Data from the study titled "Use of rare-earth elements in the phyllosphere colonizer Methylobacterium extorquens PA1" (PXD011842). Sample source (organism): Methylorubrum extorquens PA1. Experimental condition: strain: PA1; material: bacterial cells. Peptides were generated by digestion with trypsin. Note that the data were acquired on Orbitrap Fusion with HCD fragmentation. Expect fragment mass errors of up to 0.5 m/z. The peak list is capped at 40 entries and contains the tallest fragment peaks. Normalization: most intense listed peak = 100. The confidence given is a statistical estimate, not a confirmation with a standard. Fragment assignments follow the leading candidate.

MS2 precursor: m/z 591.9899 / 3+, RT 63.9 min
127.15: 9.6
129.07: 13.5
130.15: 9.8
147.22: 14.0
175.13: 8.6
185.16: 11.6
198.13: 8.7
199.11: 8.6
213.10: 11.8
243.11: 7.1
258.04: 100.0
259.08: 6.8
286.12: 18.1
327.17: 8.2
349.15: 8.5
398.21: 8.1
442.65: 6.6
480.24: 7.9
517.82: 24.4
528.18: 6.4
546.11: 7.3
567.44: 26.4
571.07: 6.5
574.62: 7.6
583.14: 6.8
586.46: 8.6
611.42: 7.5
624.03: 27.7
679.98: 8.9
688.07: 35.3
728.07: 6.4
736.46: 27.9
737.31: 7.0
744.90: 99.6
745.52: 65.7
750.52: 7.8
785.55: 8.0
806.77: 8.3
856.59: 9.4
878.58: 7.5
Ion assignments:
y1 +K 147.22
y3 +TT 349.15
y3++ 175.13
y4 +M 480.24
y9++ 517.82
y10++ +V 567.44
y11++ +L 624.03
y12++ +Q 688.07
y13++ +N 744.90
b2 +[Carbamidomethyl]-DL 286.12
b4 +NQ 528.18
y1-H2O 129.07
a2 258.04
Suggested sequence: [Carbamidomethyl]-DLNQLVRPSTIMTTK
ID confidence: 0.70
Measured neutral mass: 1772.948 Da